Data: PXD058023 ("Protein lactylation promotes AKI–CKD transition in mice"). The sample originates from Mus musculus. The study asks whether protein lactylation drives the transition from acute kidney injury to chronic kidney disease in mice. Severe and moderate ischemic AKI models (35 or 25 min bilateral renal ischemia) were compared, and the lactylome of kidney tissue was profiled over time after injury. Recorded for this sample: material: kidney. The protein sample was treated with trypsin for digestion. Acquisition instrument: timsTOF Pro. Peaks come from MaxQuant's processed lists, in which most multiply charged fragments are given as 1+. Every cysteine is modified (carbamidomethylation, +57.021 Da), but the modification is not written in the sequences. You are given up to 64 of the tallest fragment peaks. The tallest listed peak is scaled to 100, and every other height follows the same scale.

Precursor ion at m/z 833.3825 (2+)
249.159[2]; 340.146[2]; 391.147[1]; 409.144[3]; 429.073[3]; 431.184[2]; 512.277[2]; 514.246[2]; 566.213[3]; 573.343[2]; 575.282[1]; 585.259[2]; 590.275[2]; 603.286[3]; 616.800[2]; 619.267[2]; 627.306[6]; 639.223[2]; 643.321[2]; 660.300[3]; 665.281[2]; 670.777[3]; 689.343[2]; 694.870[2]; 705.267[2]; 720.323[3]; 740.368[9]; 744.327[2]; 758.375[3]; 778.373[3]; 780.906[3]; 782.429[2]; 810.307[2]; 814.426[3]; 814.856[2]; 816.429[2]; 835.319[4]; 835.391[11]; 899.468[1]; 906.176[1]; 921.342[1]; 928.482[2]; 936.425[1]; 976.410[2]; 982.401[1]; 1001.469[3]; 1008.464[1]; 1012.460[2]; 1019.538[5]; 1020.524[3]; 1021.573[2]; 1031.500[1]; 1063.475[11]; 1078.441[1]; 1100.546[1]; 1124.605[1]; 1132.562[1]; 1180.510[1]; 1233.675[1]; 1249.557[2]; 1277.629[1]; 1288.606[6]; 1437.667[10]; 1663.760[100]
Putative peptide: DICK(+86.04)GGNAVVDGCSK
Match confidence: 90%
Alternative assignments: none
Modified residues: hydroxyisobutyrylation on K4; Formula: C66H112N20O26S2; Theoretical neutral mass: 1664.7498 Da; Matched intensity: 19%; Cleavages seen: 7 of 14; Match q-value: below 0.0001; Source protein: Glutamate--cysteine ligase catalytic subunit (Gclc, P97494); Protein positions: 489-503; Order not shown by the fragments: D1-I2, G6-N7, A8-V9, D11-K15
What each peak is:
- y5, 566.213
- y6, 665.281
- y8, 835.391
- y11, 1063.475
- y12, 1277.629
- y13, 1437.667
- b4, 603.286
- b5, 660.300
- b9, 1001.469
- b10, 1100.546
- b4-H2O, 585.259
- a4, 575.282